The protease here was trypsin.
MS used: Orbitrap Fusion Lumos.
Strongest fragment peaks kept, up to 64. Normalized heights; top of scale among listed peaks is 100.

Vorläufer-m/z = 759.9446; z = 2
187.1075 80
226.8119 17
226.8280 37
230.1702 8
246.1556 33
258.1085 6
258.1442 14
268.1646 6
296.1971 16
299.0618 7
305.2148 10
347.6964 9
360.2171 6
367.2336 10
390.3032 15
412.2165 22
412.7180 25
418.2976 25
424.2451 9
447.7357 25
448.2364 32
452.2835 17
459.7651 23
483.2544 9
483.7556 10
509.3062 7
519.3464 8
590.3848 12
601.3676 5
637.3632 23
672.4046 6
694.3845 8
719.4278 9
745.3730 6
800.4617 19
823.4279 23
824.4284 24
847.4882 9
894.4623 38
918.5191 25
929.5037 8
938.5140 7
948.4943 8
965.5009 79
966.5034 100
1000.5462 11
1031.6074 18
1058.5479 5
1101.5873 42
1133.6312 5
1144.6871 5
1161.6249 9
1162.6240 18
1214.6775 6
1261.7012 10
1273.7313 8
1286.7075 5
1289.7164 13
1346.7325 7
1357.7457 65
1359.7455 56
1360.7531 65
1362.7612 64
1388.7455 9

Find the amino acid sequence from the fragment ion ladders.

With a charge of 2+, the precursor at m/z 759.9446 amounts to 1517.875 Da as a neutral molecule.

From a start of water plus a proton (19.018), the y ions read from the C-terminal end:
y2 246.1556: +227.1378 = possibly A + R, or L/I + N, or Q + V
y 601.3676: +355.2120 = a gap, left open
y 672.4046: +71.0370 = A
y 800.4617: +128.0571 = Q
y 929.5037: +129.0420 = E
y 1000.5462: +71.0425 = A
y 1101.5873: +101.0411 = T
Going from the last y ion to the whole peptide (MH+): 417.29 = L/I with the terminal +304.21

b ladder (N-terminus first), start = proton (1.007):
b1 418.2976: +417.2903 = L/I with the terminal +304.21
b2 519.3464: +101.0488 = T
b3 590.3848: +71.0384 = A
b4 719.4278: +129.0430 = E
b5 847.4882: +128.0604 = Q
b6 918.5191: +71.0309 = A
b7 1031.6074: +113.0883 = L/I
b8 1144.6871: +113.0797 = L/I
b9 1273.7313: +129.0442 = E
From the last b ion to the whole peptide (MH+, less water): 227.14 = possibly A + R, or L/I + N, or Q + V

These singly charged ions give only part of the sequence: [TMTpro]-LTAEQALLE<227.1378>. Any L could be I.

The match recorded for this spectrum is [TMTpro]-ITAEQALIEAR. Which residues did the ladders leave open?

The gap of 227.1378 is AR, calculated 227.138.
The whole peptide comes to 1517.874 Da, against 1517.875 measured.

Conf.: 0.99
Interpreted peaks:
ion	m/z
y10	1101.5873
y2	246.1556
b6	918.5191
b1	418.2976
y7	800.4617
b7	1031.6074
a1	390.3032
b3	590.3848
y9	1000.5462
cleaved tag	305.2148
b4	719.4278
b5	847.4882
b2	519.3464
y8	929.5037
b9	1273.7313
y6	672.4046
b8	1144.6871
y5	601.3676